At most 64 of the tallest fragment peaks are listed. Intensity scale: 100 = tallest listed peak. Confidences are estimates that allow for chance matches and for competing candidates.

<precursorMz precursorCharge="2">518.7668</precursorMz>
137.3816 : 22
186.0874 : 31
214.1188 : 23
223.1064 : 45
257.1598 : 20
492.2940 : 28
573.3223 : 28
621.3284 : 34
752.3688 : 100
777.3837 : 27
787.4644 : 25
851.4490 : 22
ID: GGAVMEFGLR [good, 90%]
Mods: none
Formula: C45H73N13O13S
Monoisotopic mass: 1035.5172 Da
Error: +1.8 ppm
Intensity explained: 53%
Bond coverage: 4 of 9
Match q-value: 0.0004
Protein: Nicotinate phosphoribosyltransferase (CPZ25_010930, A0A4P9C8G3)
Position in protein: 152-161
Organism: Eubacterium maltosivorans
Observed mass: 1035.519 Da
Identified fragments: 752.3688 is y6, 621.3284 is y5, 186.0874 is b3, 492.2940 is y4, 851.4490 is y7

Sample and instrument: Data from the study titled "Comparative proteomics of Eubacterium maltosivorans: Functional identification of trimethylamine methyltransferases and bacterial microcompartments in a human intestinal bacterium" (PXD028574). This sample is of Eubacterium maltosivorans origin. Sample conditions: material: cells; medium: basal medium with 2.5 g/L peptone and 2.5 g/L yeast extract; treatment: betaine; dose: 20 mM; time: late exponential phase. Cleavage enzyme: trypsin. Spectra were recorded on Orbitrap Exploris 480 using HCD fragmentation.